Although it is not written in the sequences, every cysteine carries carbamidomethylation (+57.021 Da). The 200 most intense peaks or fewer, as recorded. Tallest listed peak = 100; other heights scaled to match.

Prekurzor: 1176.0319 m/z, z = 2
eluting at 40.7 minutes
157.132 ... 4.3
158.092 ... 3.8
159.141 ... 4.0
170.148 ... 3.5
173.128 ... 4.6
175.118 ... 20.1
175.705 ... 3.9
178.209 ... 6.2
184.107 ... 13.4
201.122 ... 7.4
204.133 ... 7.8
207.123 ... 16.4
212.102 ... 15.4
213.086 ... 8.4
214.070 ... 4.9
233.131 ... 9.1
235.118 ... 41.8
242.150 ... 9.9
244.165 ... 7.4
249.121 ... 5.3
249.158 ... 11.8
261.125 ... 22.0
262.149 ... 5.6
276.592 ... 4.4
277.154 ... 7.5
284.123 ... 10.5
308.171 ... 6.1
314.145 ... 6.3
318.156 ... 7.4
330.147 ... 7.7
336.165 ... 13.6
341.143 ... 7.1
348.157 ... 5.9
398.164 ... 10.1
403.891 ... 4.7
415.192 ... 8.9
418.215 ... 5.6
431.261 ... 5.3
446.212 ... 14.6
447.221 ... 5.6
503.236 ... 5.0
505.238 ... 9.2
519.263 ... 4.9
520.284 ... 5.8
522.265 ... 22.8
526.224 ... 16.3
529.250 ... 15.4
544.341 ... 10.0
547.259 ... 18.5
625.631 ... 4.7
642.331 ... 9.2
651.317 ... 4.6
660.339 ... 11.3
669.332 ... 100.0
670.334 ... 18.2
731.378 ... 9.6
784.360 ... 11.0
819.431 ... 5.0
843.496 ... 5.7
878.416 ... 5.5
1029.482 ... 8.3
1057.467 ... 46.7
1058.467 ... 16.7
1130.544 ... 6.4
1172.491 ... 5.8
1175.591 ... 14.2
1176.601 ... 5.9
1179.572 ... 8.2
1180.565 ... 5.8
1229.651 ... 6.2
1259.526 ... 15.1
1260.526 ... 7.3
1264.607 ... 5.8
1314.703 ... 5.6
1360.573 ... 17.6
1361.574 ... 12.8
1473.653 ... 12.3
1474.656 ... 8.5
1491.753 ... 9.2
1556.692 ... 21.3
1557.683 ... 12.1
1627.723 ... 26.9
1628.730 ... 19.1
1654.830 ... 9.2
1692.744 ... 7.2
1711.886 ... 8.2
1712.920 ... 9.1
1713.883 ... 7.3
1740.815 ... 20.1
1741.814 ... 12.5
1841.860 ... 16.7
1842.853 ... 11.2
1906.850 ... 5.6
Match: (+26)-NAPHTLAM(ox)LTSDSWDFPYSR [85%] or another sequence or form [15%]
Theoretical neutral mass: 2350.0688 Da
Matched intensity: 68%
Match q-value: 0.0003
Protein's organism: Flavobacterium johnsoniae
Observed mass: 2350.049 Da
Stretches of unproven order: N1-A2, P3-H4, S13-W14, P17-Y18
Peaks accounted for: 669.332: y5+ | 1057.467: y8+ | 235.118: internal PH | 1627.723: y14-CH4SO+ | 522.265: y4+ | 261.125: internal M(ox)L | 1556.692: y13-CH4SO+ | 1740.815: y15-CH4SO+ | 175.118: y1+ | 1628.730: y14-CH4SO+ isotope | 547.259: b5+ | 670.334: y5+ isotope | 1360.573: y11+ | 1841.860: y16-CH4SO+ | 1058.467: y8+ isotope | 207.123: internal PH-CO | 529.250: b5-H2O+ | 212.102: b2+ | 1259.526: y10+ | 446.212: b4+ | 336.165: internal PHT | 184.107: a2+ | 1361.574: y11+ isotope | 1741.814: y15-CH4SO+ isotope | 1473.653: y12+ | 1557.683: y13-CH4SO+ isotope | 660.339: b6+ | 1842.853: y16-CH4SO+ isotope | 784.360: y6+ | 731.378: b7+ | 642.331: b6-H2O+ | 505.238: y4-NH3+ | 233.131: internal M(ox)L-CO | 1474.656: y12+ isotope | 1179.572: b11+ | 318.156: internal PHT-H2O | 1260.526: y10+ isotope | 1172.491: y9+ | 520.284: internal PHTLA | 262.149: y2+ | 418.215: a4+ | 878.416: b8+ | 519.263: a5+ | 651.317: y5-H2O+ | 158.092: y1-NH3+

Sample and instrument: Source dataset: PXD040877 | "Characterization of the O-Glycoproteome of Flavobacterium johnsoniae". Source species: Flavobacterium johnsoniae UW101. Experimental condition: strain: UW101; material: soluble fraction; extract: SDS-PAGE gel bands, trypsin digest. The peptides come from proteins digested with trypsin. The experiment used Orbitrap Fusion Lumos as its mass spectrometer.